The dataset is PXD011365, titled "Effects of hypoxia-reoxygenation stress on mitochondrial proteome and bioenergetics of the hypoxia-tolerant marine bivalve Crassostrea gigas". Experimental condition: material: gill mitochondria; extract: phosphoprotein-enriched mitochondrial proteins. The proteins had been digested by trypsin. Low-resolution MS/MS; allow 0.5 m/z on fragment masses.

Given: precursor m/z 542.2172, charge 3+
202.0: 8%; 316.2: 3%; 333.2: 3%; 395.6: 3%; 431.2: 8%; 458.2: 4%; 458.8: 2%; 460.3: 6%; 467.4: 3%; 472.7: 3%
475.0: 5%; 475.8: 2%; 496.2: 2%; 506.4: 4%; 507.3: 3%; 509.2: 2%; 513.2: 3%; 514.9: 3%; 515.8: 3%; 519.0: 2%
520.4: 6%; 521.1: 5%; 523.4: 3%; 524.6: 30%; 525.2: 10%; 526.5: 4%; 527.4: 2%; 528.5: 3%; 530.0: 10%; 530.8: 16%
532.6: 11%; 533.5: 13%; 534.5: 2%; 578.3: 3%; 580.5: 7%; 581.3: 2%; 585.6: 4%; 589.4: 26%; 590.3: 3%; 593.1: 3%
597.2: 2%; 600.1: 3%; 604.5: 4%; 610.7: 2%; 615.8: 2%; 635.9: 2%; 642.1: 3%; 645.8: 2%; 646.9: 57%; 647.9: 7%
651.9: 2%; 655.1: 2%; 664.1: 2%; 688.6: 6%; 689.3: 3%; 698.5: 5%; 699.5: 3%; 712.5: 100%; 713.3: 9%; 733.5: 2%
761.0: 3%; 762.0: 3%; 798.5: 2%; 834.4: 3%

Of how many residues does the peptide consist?
Residue count: 13.

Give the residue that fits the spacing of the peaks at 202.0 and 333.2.
A gap of 131.2 fits methionine (M), residue mass 131.0.

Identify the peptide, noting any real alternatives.
SNMDEEEEAHFMR (confidence 99%)

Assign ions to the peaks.
202.0 -> b2 | 333.2 -> b3 | 524.6 -> y8++ | 589.4 -> y9++ | 646.9 -> y10++ | 712.5 -> y11++

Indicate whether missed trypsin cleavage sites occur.
There are none.

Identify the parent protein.
Synembryn-A (A0A8W8NNR9), residues 235 to 247; it is shared, with other genes numbering 1.

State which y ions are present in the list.
y8, y9, y10 and y11.